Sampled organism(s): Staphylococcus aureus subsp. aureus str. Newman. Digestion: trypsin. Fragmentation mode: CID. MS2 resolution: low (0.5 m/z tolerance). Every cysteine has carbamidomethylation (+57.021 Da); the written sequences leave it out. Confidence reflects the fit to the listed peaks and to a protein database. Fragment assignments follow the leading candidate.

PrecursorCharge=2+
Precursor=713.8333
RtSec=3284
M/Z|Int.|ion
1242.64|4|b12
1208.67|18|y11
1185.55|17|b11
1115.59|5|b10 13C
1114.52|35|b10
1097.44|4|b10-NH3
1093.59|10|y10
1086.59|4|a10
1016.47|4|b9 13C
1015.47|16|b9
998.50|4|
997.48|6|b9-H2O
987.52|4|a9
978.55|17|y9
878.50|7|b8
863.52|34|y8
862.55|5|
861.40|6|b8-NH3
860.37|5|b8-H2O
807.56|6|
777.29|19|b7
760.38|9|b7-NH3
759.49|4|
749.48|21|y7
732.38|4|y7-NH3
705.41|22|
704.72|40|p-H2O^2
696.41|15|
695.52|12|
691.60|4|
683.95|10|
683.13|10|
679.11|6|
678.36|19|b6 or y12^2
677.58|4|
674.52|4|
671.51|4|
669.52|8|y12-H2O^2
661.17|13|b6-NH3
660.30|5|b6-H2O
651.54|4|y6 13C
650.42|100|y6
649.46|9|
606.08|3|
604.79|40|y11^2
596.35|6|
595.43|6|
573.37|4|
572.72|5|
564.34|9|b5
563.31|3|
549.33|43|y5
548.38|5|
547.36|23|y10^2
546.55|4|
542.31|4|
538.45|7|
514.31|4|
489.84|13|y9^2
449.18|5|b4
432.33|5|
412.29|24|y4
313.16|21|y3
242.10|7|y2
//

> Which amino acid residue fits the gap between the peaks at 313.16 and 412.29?
Subtraction gives 99.13, which matches the residue mass of valine (V) (99.07).

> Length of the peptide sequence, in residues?
The peptide has 13 residues.

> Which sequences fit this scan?
AFDDDNVTHVAGR(+10.01) - 99%